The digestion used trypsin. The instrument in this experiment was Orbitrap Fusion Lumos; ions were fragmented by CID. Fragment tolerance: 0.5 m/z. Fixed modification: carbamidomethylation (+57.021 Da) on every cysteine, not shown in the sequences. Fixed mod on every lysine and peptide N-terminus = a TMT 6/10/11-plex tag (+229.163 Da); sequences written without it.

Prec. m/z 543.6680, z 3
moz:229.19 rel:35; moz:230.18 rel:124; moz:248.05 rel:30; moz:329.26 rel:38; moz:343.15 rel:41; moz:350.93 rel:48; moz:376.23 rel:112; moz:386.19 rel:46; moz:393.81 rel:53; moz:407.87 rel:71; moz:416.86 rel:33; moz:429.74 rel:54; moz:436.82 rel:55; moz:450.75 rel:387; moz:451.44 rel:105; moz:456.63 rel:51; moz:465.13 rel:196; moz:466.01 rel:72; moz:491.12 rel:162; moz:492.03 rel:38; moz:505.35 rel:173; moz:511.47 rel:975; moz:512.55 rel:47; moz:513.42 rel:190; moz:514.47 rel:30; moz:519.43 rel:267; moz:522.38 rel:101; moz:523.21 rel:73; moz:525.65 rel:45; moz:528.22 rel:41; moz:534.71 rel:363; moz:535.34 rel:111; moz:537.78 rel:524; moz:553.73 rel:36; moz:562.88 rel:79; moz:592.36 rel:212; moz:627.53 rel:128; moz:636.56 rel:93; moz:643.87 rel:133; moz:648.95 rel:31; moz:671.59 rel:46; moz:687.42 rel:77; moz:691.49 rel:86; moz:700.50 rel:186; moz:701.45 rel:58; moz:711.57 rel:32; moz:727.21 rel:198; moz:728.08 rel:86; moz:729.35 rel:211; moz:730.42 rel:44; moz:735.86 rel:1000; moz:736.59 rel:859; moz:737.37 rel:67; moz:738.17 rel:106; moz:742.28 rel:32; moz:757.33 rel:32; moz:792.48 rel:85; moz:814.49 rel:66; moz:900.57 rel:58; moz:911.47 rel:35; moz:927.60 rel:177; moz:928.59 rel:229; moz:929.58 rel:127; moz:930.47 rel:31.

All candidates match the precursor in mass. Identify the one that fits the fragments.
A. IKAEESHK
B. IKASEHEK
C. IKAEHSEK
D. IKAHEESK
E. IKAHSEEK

The answer is C. Matched b and y ions: 14 for A, 12 for B, 17 for C, 12 for D and 12 for E.

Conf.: 99%
Marked peaks:
* 376.23 = y1
* 450.75 = b4^2
* 465.13 = y6^2
* 505.35 = y2
* 519.43 = b5^2
* 537.78 = precursor-H2O^3
* 562.88 = b6^2
* 592.36 = y3
* 627.53 = b7^2
* 643.87 = y7^2
* 700.50 = b2
* 701.45 = b2+i
* 729.35 = y4
* 730.42 = y4+i
* 900.57 = b4
* 911.47 = y6-H2O